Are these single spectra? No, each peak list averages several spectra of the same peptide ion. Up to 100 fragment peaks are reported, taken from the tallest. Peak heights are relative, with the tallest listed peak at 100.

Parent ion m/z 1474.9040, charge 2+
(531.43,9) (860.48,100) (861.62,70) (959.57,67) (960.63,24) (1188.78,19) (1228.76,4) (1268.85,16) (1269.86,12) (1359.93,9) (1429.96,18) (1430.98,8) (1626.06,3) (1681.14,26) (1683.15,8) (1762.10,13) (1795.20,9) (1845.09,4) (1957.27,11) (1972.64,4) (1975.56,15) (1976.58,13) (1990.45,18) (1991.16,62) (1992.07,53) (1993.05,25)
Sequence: [iTRAQ8plex]-LIDVDVPVIGGHAGITILPLLSK[iTRAQ8plex] (confidence 90%)
Modifications: an iTRAQ 8-plex tag on the N-terminus and an iTRAQ 8-plex tag on K23 | Chemical formula: C123[13C]14H234N32[15N]2O36 | Protein: Malate dehydrogenase, chloroplastic (At3g47520, Q9SN86) | Protein positions: 247-269 | Order not fixed by the main ion series: L1-I2, D3-D5, P7-I9, G10-H12, A13-I15, T16-L18, P19-K23
Peak assignments: y5 861.62 | y8 1188.78 | y11 1429.96 | y14 1681.14 | y17 1990.45 | b2 531.43 | b5 860.48 | b6 959.57 | b9 1268.85 | b16-NH3 1845.09 | b17-H2O 1957.27 | b6 M+1 960.63 | b9 M+1 1269.86 | y11 M+1 1430.98

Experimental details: The sample was sourced from Arabidopsis thaliana. The fragmentation method was CID. Fragment tolerance: 0.5 m/z.